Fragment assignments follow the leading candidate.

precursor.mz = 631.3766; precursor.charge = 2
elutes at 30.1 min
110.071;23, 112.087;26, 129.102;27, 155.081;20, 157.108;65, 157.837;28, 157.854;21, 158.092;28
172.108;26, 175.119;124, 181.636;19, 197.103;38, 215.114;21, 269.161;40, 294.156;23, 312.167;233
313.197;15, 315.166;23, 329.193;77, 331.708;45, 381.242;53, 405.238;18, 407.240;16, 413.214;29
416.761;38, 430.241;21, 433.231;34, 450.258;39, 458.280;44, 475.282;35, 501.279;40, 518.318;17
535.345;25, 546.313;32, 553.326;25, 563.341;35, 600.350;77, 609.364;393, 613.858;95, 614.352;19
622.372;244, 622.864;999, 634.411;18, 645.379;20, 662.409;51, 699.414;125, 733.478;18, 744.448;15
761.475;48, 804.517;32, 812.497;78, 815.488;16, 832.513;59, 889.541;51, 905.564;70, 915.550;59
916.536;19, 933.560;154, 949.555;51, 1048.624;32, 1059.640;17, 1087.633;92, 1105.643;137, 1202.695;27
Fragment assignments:
  175.119 y1
  329.193 y3
  430.241 y4
  501.279 y5
  600.350 y6
  699.414 y7
  812.497 y8
  949.555 y9
  475.282 y9++
  1048.624 y10
  1105.643 y11
  553.326 y11++
  313.197 b3
  450.258 b4
  563.341 b5
  662.409 b6
  331.708 b6++
  761.475 b7
  381.242 b7++
  832.513 b8
  416.761 b8++
  933.560 b9
  1087.633 b11
  157.108 y1-H2O
  158.092 y1-NH3
  215.114 y2-NH3
  312.167 y3-NH3
  413.214 y4-NH3
  197.103 b2-NH3
  433.231 b4-NH3
  546.313 b5-NH3
  645.379 b6-NH3
  744.448 b7-NH3
  815.488 b8-NH3
  915.550 b9-H2O
  916.536 b9-NH3
  458.280 b9-H2O++
  535.345 a5
  634.411 a6
  733.478 a7
  804.517 a8
  905.564 a9
  1059.640 a11
  622.372 precursor-H2O++
  622.864 precursor-NH3++
  155.081 internal PG
  294.156 internal GVH
  407.240 internal GVHI
  110.071 immonium H
  112.087 immonium R-NH3
Leading candidate: RGVHIVVATPGR [99%]
Chemical formula: C55H96N20O14; Share of listed intensity explained: 82%; Bonds covered: 10 of 11; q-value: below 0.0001; Protein's organism: Arabidopsis thaliana; Stretches of unproven order: P10-G11

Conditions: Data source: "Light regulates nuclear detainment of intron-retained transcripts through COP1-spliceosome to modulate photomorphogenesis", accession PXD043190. Sample source (organism): Arabidopsis thaliana. Conditions of this sample: genotype: DCS2 overexpression (YFP tag); treatment: immunoprecipitation bait DCS2 (YFP tag). Enzymatic digestion was performed using trypsin. MS/MS on Orbitrap Fusion, fragmentation by HCD.